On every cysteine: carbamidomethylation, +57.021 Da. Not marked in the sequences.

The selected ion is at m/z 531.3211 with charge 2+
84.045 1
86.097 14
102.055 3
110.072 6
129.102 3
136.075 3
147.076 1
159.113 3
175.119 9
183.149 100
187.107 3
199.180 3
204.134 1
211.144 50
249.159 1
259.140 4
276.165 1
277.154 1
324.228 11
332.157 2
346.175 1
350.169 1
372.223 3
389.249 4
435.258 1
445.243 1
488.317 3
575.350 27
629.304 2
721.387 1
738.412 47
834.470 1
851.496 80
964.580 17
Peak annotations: 175.119 y1 +R | 276.165 y2 +T | 389.249 y3 +I | 488.317 y4 +V | 575.350 y5 +S | 738.412 y6 +Y | 851.496 y7 +L | 964.580 y8 +I | 211.144 b2 +PI | 324.228 b3 +L | 259.140 y2-NH3 | 372.223 y3-NH3 | 721.387 y6-NH3 | 834.470 y7-NH3 | 183.149 a2 | 159.113 int SV-CO | 187.107 int SV | 249.159 int LY-CO | 277.154 int LY | 332.157 int YSV-H2O | 350.169 int YSV | 86.097 imm(L/I) | 136.075 imm(Y)
Likeliest peptide: PILYSVITR (secure, 99%)
PTMs: none
Molecular formula: C50H84N12O13
Calculated monoisotopic mass: 1060.6281 Da
Matched intensity: 94%
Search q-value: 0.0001

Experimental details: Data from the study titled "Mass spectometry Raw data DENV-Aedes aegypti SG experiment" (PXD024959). Species in the dataset: Aedes aegypti and Dengue virus. Proteins were proteolysed with trypsin.